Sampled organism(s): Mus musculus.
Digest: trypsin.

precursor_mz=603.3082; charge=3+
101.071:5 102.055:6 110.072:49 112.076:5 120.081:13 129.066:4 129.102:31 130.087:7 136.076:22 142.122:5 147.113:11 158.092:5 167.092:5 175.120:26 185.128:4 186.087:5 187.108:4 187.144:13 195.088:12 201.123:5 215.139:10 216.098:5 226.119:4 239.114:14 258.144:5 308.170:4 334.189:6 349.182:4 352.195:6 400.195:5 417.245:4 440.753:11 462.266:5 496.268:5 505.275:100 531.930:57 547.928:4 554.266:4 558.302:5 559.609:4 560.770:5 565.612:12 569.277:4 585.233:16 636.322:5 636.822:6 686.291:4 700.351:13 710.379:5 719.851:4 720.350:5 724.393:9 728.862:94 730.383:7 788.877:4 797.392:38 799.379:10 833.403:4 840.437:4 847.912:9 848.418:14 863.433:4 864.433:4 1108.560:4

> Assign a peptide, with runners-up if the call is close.
ITHGQFDERYVLSSR
Estimated confidence: near certain

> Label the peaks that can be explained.
175.120 y(1), 349.182 y(3), 462.266 y(4), 724.393 y(6), 440.753 y(7)++, 505.275 y(8)++, 636.322 y(10)++, 700.351 y(11)++, 728.862 y(12)++, 797.392 y(13)++, 531.930 y(13)+++, 847.912 y(14)++, 565.612 y(14)+++, 215.139 b(2), 352.195 b(3), 799.379 b(7), 400.195 b(7)++, 158.092 y(1)-NH3, 496.268 y(8)-H2O++, 719.851 y(12)-H2O++, 720.350 y(12)-NH3++, 788.877 y(13)-NH3++, 334.189 b(3)-H2O, 187.144 a(2), 167.092 int(HG-CO), 186.087 int(GQ), 195.088 int(HG), 201.123 int(LS), 239.114 int(TH), 101.071 Q immonium, 102.055 E immonium, 110.072 H immonium, 120.081 F immonium, 136.076 Y immonium, 636.822 y(10)++ M+1, 848.418 y(14)++ M+1